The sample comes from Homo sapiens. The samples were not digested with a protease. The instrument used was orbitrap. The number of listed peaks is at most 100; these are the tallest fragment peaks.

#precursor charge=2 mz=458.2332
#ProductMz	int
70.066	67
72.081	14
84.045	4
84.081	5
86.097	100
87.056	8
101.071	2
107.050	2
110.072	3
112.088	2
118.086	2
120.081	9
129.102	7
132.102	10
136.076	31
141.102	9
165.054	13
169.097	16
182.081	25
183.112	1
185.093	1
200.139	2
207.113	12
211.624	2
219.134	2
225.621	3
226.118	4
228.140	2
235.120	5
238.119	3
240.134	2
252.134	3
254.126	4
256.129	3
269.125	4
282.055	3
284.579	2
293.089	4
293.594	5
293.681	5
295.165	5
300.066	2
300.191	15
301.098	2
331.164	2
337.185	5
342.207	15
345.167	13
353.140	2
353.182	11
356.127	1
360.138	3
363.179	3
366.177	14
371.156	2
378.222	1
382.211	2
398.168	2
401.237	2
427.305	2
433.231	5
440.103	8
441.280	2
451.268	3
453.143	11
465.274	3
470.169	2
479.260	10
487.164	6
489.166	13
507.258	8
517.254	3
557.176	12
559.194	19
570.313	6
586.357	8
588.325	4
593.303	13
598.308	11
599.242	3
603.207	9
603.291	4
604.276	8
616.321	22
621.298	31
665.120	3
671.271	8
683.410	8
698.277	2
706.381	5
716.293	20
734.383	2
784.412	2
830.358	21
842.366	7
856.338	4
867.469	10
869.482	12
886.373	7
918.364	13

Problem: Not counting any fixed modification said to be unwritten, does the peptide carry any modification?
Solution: No, none to report.

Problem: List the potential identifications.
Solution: PSAPPGNLY [0.99]

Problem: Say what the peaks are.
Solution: {"182.081": "y1", "295.165": "y2", "185.093": "b2", "256.129": "b3", "353.182": "b4", "507.258": "b6", "621.298": "b7", "734.383": "b8", "238.119": "b3-H2O", "603.291": "b7-H2O", "604.276": "b7-NH3", "479.260": "a6", "593.303": "a7", "252.134": "internal PPG", "269.125": "internal PGN", "366.177": "internal PPGN", "382.211": "internal PGNL", "70.066": "imm P", "86.097": "imm L/I", "87.056": "imm N", "136.076": "imm Y"}